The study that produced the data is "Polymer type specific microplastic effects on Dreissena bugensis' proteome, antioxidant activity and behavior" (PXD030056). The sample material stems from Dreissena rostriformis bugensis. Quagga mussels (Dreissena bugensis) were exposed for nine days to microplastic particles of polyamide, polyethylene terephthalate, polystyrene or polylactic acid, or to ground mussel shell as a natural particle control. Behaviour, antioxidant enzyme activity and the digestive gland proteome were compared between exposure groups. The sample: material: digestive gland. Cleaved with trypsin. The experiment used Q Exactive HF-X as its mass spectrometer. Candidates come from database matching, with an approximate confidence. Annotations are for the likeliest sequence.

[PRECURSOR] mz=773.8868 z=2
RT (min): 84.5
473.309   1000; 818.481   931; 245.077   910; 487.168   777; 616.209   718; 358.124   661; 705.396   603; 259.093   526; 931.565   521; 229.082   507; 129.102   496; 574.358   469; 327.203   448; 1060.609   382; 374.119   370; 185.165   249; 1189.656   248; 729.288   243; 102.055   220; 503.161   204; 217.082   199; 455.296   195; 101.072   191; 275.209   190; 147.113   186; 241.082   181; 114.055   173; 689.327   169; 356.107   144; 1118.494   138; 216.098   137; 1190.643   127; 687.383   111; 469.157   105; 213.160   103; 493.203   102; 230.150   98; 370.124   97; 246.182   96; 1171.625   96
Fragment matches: 147.113 -> y1 +K, 275.209 -> y2 +K, 473.309 -> y4 +PT, 574.358 -> y5 +T, 705.396 -> y6 +M, 818.481 -> y7 +I, 931.565 -> y8 +I, 1060.609 -> y9 +E, 1189.656 -> y10 +E, 114.055 -> b1 +(ac)-A, 229.082 -> b2 +D, 358.124 -> b3 +E, 487.168 -> b4 +E, 616.209 -> b5 +E, 729.288 -> b6 +I, 129.102 -> y1-H2O, 455.296 -> y4-H2O, 687.383 -> y6-H2O, 469.157 -> b4-H2O, 217.082 -> DE-CO internal, 230.150 -> TK internal, 241.082 -> EE-H2O internal, 245.077 -> DE internal, 259.093 -> EE internal, 327.203 -> PTK internal, 356.107 -> DEE-H2O internal, 374.119 -> DEE internal, 503.161 -> DEEE internal, 102.055 -> immonium E
Peptide matches:
1) (ac)-ADEEEIIMTPTKK, probability 0.99
PTMs: acetylation on the N-terminus
Elemental formula: C66H111N15O25S
Mass error: -0.4 ppm
Bonds covered: 11 of 12
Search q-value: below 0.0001
Protein match: Winged helix-turn-helix domain-containing protein (DPMN_075896, A0A9D3YKH3)
Neutral mass: 1545.759 Da
Residues the ladder does not order: P10-T11